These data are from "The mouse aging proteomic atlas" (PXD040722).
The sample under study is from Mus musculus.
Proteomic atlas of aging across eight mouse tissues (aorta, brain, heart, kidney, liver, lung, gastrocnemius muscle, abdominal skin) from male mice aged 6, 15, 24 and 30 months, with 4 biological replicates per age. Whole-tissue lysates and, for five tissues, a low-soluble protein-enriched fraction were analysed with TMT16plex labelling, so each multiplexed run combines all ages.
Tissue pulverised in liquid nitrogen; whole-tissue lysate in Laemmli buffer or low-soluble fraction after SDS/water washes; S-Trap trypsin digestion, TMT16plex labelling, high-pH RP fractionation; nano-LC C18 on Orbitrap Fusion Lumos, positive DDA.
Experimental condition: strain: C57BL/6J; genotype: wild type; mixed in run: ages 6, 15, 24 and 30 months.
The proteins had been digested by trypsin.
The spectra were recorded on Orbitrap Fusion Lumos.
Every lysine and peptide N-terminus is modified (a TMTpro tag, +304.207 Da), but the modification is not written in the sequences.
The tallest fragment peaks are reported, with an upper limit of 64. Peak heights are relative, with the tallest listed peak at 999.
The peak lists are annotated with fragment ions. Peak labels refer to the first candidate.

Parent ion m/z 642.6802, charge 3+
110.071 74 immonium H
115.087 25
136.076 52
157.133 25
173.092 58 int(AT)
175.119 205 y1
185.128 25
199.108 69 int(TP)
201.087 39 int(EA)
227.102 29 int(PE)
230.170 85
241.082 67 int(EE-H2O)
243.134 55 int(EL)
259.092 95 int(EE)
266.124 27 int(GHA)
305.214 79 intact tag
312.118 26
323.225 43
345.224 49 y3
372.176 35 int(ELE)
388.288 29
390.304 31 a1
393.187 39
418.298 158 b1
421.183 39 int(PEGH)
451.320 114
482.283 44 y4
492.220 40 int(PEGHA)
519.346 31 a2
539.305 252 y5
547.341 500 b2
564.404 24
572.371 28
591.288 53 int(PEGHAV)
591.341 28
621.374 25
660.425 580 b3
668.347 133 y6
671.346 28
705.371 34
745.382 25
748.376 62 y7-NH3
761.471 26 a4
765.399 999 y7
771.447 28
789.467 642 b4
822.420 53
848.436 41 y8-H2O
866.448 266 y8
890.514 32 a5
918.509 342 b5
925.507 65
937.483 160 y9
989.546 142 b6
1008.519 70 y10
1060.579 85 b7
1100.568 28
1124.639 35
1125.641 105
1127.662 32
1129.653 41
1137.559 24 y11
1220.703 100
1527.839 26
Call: LELEEAATPEGHAVR, 99%
Mods: only the fixed ones | Calculated mass: 1925.0179 Da | Precursor mass error: +0.5 ppm | Bond coverage: 13 of 14 | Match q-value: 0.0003 | Source protein: Laminin subunit alpha-5 (Lama5, Q61001) | Organism: Mus musculus | Order taken from the database: A13-V14